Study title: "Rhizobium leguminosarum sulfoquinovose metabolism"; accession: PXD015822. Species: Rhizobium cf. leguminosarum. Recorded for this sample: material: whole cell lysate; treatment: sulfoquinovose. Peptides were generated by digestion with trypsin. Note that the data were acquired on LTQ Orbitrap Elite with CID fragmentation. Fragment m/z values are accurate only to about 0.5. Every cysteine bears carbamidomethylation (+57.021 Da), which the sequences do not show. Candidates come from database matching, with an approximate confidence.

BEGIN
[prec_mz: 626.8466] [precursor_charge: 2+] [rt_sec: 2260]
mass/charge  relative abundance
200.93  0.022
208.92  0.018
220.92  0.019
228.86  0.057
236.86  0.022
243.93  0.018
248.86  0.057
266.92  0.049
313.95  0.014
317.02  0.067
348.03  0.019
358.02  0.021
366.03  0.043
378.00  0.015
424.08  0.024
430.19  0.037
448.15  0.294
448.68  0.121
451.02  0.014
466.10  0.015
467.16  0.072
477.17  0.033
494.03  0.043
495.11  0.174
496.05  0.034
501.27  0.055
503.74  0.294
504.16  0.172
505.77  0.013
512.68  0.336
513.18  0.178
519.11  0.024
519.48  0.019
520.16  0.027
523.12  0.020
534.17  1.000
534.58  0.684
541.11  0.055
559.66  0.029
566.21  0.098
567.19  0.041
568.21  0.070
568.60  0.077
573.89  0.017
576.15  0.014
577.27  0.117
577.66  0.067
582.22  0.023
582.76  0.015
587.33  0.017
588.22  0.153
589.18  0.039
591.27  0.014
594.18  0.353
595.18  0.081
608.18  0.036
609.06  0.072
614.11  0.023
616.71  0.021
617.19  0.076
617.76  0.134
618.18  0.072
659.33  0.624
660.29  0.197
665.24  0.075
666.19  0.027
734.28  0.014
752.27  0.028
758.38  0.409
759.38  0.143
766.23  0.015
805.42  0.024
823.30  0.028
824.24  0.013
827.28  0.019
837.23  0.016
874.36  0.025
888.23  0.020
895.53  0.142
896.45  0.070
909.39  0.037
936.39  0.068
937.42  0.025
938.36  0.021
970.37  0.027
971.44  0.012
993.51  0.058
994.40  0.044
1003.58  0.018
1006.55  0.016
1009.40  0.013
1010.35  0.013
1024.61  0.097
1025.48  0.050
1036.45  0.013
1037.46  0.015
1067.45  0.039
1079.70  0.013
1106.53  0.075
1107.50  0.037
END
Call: VEEHVASALGLK, probability 99%
PTMs: none | Molecular formula: C55H93N15O18 | Theoretical neutral mass: 1251.6823 Da | Backbone bonds with an ion: 11 of 11 | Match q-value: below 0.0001 | Precursor neutral mass: 1251.679 Da
Marked peaks: 358.02: b3, 430.19: y4, 448.15: y9++, 467.16: a4, 477.17: b4-H2O, 495.11: b4, 496.05: b4 isotope, 501.27: y5, 503.74: y10-H2O++, 512.68: y10++, 566.21: a5, 577.27: y11++, 588.22: y6, 589.18: y6 isotope, 594.18: b5, 595.18: b5 isotope, 617.76: precursor-H2O++, 659.33: y7, 660.29: y7 isotope, 665.24: b6, 666.19: b6 isotope, 752.27: b7, 758.38: y8, 759.38: y8 isotope, 823.30: b8, 824.24: b8 isotope, 895.53: y9, 896.45: y9 isotope, 936.39: b9, 937.42: b9 isotope, 993.51: b10, 994.40: b10 isotope, 1024.61: y10, 1025.48: y10 isotope, 1106.53: b11, 1107.50: b11 isotope